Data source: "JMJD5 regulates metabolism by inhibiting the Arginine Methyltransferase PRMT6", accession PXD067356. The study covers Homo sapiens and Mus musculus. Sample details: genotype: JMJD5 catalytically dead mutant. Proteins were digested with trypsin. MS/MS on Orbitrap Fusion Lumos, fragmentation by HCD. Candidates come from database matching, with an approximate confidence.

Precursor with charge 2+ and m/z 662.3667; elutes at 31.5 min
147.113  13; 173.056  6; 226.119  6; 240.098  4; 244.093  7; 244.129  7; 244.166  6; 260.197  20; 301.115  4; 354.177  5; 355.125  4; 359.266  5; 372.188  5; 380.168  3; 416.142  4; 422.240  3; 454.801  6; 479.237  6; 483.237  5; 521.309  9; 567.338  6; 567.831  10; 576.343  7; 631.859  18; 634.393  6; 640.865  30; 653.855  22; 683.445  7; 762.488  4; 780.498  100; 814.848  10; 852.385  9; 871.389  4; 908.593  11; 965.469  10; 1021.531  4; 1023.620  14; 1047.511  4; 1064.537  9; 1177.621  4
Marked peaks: 147.113 -> y1 | 260.197 -> y2 | 359.266 -> y3 | 683.445 -> y6 | 780.498 -> y7 | 908.593 -> y8 | 454.801 -> y8 2+ | 1023.620 -> y9 | 576.343 -> y10 2+ | 173.056 -> b1 | 301.115 -> b2 | 416.142 -> b3 | 852.385 -> b7 | 965.469 -> b8 | 483.237 -> b8 2+ | 1064.537 -> b9 | 1177.621 -> b10 | 567.338 -> y10-H2O 2+ | 567.831 -> y10-NH3 2+ | 1047.511 -> b9-NH3 | 653.855 -> precursor-NH3 2+ | 244.093 -> int QD | 244.129 -> int DK | 372.188 -> int QDK | 422.240 -> int PPNL | 521.309 -> int PPNLV | 634.393 -> int PPNLVL
Leading candidate: (carb)-EQDKPPNLVLK
Probability: 90%
Next best: n/a
PTMs: carbamylation on the N-terminus
Formula: C58H98N16O19
Theoretical neutral mass: 1322.7194 Da
Share of listed intensity explained: 75%
Taxon: Homo sapiens
Measured neutral mass: 1322.719 Da